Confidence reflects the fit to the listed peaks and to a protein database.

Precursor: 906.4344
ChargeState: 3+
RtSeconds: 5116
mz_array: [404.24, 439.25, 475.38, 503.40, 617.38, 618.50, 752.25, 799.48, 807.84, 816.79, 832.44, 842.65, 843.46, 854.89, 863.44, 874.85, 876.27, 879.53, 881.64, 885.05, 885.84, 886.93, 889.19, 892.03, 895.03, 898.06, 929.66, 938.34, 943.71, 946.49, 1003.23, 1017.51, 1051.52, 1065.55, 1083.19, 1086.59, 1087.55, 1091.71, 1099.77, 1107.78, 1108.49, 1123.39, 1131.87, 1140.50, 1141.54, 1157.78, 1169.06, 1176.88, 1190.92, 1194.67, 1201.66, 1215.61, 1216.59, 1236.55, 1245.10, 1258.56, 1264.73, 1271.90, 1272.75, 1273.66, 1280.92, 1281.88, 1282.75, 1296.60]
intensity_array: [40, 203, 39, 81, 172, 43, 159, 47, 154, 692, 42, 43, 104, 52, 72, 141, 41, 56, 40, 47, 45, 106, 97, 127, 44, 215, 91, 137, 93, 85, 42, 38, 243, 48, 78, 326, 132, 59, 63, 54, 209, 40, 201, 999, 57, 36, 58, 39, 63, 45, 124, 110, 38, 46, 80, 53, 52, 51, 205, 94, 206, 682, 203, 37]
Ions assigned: 439.25 is y3, 832.44 is y6, 946.49 is y7, 752.25 is y10(2+), 816.79 is y11(2+), 938.34 is y13(2+), 1108.49 is y16(2+), 503.40 is b3, 617.38 is b4, 843.46 is b6, 1086.59 is b8, 1215.61 is b9, 886.93 is b12(2+), 943.71 is b13(2+), 1140.50 is b16(2+), 475.38 is a3, 618.50 is b4 M+1, 1087.55 is b8 M+1, 1216.59 is b9 M+1
Proposed sequence: (+229.16)-SGENPEQDEAQK(+229.16)NFMDTYR
Conf.: 99%
Formula: C109[13C]8H179N29[15N]2O41S
Precursor mass error: +0.3 ppm
Explained intensity: 46%
Bonds covered: 8 of 18
Precursor neutral mass: 2716.281 Da
Order not shown by the fragments: S1-E3, P5-E6, Q7-D8, A10-K12, F14-D16, T17-R19

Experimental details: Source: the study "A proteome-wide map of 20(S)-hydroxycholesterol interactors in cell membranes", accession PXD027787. The sample under study is from Mus musculus. Experimental condition: strain: NIH3T3; material: cell lysate; extract: biotinylated 20(S)-hydroxycholesterol probe pulldown; method: TMT6plex labelling, real-time search. Digest: trypsin. Fragmentation | CID. Fragment masses are of low resolution, good to about 0.5 m/z.